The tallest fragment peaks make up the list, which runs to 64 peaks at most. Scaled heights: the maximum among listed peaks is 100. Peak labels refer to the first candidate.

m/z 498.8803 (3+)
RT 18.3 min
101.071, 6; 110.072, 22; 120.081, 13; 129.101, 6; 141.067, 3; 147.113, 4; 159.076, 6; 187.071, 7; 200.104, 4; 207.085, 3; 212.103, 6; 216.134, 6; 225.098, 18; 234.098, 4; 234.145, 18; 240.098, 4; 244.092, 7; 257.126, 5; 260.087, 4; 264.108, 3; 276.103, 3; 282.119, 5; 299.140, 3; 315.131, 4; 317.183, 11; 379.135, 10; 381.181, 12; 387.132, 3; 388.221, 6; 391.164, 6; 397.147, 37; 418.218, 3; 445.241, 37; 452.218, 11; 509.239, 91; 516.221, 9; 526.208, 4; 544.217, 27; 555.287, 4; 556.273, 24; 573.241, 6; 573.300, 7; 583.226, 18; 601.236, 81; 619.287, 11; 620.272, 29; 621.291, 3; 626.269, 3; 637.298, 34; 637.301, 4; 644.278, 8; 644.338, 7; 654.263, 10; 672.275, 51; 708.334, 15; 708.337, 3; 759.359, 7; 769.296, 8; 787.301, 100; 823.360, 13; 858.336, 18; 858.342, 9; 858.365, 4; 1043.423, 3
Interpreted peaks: 101.071 imm Q | 110.072 imm H | 120.081 imm F | 129.101 y1-H2O+ | 147.113 y1+ | 159.076 int(AD-CO) | 187.071 int(AD) | 200.104 int(AQ) | 207.085 b2-H2O+ | 216.134 y2-H2O+ | 225.098 b2+ | 234.145 y2+ | 244.092 int(GAD) | 257.126 int(AQG) | 260.087 int(SGD) | 264.108 b3-H2O+ | 276.103 int(GAM[Oxidation]) | 282.119 b3+ | 315.131 int(DAQ) | 317.183 y3-CH4SO+ | 379.135 b4-H2O+ | 381.181 y3+ | 388.221 y4-CH4SO+ | 391.164 int(DFGA) | 397.147 b4+ | 445.241 y5-CH4SO+ | 452.218 y4+ | 509.239 y5+ | 516.221 a5+ | 526.208 b5-H2O+ | 544.217 b5+ | 573.241 a6+ | 573.300 y6-CH4SO+ | 583.226 b6-H2O+ | 601.236 b6+ | 619.287 y6-H2O+ | 620.272 y6-NH3+ | 637.298 y6+ | 644.278 a7+ | 644.338 y7-CH4SO+ | 654.263 b7-H2O+ | 672.275 b7+ | 708.334 y7+ | 759.359 y8-CH4SO+ | 769.296 b8-H2O+ | 787.301 b8+ | 823.360 y8+ | 858.336 b9+ | 1043.423 b11+
Candidate peptides: {"HSGDFGADAQGAM[Oxidation]SK": "99%"}
Elemental formula: C60H91N19O24S | Calculated monoisotopic mass: 1493.6205 Da | Share of listed intensity explained: 91% | Protein: Myoglobin (Mb, P04247) | Protein's organism: Mus musculus | Observed mass: 1493.619 Da

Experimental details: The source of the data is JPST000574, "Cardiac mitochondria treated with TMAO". The sample was taken from Mus musculus. Recorded for this sample: run type: fraction series; material: cardiac mitochondria; extract: SDS-PAGE in-gel tryptic digest. Digested with trypsin. Spectra from TripleTOF 5600.